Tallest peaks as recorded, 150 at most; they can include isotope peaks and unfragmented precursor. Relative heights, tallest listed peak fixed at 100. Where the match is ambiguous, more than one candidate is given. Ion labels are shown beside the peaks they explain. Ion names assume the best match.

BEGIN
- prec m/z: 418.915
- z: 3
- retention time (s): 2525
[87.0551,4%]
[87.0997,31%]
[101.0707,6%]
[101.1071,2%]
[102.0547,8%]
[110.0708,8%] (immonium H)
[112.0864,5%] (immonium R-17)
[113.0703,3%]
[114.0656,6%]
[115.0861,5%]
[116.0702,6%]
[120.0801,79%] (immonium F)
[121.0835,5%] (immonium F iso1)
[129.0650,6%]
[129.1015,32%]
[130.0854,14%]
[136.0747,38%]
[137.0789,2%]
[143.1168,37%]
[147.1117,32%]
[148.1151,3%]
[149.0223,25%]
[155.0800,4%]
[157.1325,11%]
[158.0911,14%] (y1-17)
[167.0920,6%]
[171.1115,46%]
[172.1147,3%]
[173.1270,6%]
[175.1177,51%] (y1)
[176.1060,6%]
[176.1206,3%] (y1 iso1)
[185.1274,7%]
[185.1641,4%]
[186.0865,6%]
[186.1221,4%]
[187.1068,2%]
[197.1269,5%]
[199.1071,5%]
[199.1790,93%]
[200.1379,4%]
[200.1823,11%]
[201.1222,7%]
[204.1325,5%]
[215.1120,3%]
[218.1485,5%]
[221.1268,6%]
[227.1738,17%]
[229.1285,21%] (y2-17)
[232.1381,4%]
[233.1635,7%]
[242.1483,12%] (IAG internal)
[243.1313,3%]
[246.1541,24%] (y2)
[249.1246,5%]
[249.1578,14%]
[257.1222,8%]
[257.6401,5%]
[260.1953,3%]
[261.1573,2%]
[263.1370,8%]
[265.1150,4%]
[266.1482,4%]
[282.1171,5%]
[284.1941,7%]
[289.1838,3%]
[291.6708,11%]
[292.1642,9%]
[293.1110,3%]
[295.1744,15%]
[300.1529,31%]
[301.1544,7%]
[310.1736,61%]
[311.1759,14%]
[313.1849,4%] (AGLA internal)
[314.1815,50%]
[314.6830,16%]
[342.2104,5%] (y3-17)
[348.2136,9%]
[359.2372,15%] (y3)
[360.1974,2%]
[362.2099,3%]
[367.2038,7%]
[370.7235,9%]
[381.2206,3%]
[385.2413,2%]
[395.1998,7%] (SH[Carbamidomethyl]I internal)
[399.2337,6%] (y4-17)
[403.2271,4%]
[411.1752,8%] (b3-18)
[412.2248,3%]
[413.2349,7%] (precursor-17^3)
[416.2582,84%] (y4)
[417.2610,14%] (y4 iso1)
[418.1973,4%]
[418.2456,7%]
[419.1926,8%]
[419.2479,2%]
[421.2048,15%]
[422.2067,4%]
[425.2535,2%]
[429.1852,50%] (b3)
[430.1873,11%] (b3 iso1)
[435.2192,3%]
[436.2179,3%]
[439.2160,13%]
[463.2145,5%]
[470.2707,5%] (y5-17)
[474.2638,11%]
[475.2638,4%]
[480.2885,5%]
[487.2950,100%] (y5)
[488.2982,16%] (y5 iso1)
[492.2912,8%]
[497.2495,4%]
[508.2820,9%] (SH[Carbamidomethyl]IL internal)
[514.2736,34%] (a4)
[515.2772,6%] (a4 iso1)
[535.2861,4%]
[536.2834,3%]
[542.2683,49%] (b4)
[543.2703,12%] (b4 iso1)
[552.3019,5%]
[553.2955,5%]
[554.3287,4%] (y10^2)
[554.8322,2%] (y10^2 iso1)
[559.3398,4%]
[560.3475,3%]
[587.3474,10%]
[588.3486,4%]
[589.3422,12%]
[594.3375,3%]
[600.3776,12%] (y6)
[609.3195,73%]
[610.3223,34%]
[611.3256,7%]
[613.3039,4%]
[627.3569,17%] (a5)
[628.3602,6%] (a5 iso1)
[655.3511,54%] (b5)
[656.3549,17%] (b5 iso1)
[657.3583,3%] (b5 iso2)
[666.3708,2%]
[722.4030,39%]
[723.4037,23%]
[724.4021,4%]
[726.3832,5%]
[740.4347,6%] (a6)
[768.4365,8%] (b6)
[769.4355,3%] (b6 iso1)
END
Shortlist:
1) FSH[Carbamidomethyl]ILIAGLAR - 0.50
2) [Carbamidomethyl]-FSHILIAGLAR - 0.25
The peaks do not settle the modification site.
Neutral mass: 1253.723 Da

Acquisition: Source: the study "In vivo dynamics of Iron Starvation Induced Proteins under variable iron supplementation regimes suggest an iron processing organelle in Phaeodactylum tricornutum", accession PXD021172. The sample under study is from Phaeodactylum tricornutum. Sample details: material: cells. The digestion used trypsin. The instrument used was Q Exactive Plus.